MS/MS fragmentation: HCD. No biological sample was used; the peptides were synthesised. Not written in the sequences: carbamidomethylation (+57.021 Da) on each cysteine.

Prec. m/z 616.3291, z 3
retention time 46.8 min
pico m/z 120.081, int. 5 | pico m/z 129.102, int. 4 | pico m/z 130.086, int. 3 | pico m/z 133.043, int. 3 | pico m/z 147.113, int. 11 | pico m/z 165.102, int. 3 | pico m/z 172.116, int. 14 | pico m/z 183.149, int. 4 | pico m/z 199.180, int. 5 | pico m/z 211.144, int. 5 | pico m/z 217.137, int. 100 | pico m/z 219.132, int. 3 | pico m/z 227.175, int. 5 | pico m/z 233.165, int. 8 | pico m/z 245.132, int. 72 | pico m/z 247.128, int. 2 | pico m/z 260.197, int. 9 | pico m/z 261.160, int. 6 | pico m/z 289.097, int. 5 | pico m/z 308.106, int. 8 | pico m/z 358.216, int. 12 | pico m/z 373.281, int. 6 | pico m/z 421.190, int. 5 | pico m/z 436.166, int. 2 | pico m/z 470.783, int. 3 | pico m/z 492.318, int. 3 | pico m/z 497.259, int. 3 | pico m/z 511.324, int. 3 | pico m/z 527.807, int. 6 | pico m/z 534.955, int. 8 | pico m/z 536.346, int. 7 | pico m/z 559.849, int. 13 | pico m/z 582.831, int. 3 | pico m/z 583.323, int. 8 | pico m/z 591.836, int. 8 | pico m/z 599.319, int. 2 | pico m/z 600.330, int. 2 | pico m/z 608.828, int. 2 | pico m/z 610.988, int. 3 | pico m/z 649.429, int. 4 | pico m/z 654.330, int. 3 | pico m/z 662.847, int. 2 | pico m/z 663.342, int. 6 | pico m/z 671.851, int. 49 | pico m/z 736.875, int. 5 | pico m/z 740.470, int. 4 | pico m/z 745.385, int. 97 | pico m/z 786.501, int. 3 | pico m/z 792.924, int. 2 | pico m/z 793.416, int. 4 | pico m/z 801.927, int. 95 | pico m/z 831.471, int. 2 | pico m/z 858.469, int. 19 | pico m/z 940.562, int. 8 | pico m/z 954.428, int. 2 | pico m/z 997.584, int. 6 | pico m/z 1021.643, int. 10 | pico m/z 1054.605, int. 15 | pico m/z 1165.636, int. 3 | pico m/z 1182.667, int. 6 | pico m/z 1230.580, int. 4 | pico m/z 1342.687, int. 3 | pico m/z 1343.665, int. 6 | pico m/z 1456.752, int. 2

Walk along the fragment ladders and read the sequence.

The uncharged mass of the precursor at m/z 616.3291 (3+) is 1845.965 Da.

y ladder, read from the C-terminal end, beginning with water plus a proton (19.018):
y1 147.113: +128.095 = K
y2 260.197: +113.084 = L/I
y3 373.281: +113.084 = L/I
y4 536.346: +163.065 = Y
y5 649.429: +113.083 = L/I
y? 940.562: +291.133 = tentatively Q + Y, order unknown
y? 997.584: +57.022 = G
y? 1054.605: +57.021 = G
y? 1182.667: +128.062 = Q
y? 1342.687: +160.020 = C(+57.02)
Difference between MH+ and the last y ion: 504.29 = an open gap

From a start of one proton (1.007), the b ions read from the N-terminal end:
b2 245.132: +244.125 = tentatively F + P, or L/I + M, order unknown
b3 358.216: +113.084 = L/I

Across the two ladders, b 358.216 to the complement of y 1342.687: 147.08 = F

Combined: {244.125}LFCQGG{291.133}LYLLK. These steps give only the mass of each gap. Each L may be isoleucine.

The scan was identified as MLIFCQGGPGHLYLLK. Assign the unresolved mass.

244.125 = ML (calculated 244.125)
291.133 = PGH (calculated 291.133)
Calculated mass 1845.963 Da; observed 1845.965 Da.

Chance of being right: 99%
Fragment matches: 120.081 immonium F | 129.102 y1-H2O | 130.086 y1-NH3 | 133.043 immonium C(cam) | 147.113 y1 | 199.180 int. LI-CO | 217.137 a2 | 227.175 int. LI | 233.165 int. IF-CO | 245.132 b2 | 260.197 y2 | 261.160 int. IF | 289.097 int. CQ | 308.106 int. FC | 358.216 b3 | 373.281 y3 | 421.190 int. IFC | 436.166 int. FCQ | 470.783 y8++ | 497.259 y13+++ | 527.807 y10++ | 534.955 y14+++ | 536.346 y4 | 583.323 y11-NH3++ | 591.836 y11++ | 649.429 y5 | 663.342 y12-NH3++ | 671.851 y12++ | 736.875 y13-NH3++ | 745.385 y13++ | 793.416 y14-NH3++ | 801.927 y14++ | 858.469 y15++ | 940.562 y8 | 997.584 y9 | 1054.605 y10 | 1165.636 y11-NH3 | 1182.667 y11 | 1342.687 y12